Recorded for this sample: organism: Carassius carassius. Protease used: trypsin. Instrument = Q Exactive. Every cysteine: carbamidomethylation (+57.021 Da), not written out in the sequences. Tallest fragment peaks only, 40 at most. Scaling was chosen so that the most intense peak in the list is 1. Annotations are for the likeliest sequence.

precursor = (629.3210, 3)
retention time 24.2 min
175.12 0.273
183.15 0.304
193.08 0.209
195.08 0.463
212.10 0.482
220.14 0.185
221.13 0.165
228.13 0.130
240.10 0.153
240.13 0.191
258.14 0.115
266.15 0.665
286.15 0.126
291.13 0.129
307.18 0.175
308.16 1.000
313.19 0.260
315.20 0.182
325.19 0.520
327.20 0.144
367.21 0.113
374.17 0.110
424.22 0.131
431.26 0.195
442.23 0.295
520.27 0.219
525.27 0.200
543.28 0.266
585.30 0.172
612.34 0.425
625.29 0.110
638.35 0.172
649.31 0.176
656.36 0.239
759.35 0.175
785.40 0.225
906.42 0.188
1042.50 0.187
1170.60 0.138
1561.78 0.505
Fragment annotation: 193.08 is y_2 | 520.27 is y_5 | 649.31 is y_6 | 906.42 is y_8 | 1561.78 is y_14 | 212.10 is b_2 | 325.19 is b_3 | 374.17 is y_4-H2O | 195.08 is b_2-NH3 | 307.18 is b_3-H2O | 308.16 is b_3-NH3 | 240.13 is internal KE-H2O | 258.14 is internal KE | 313.19 is internal PSK | 442.23 is internal PSKE | 543.28 is internal PSKET | 656.36 is internal PSKETI
Best hit: NPLPSKETIEQEKQASS 90%
Mass error: -0.9 ppm; Bond coverage: 6 of 16; Measured neutral mass: 1884.941 Da; Stretches of unproven order: N1-P2, P4-I9, E10-Q11, K13-A15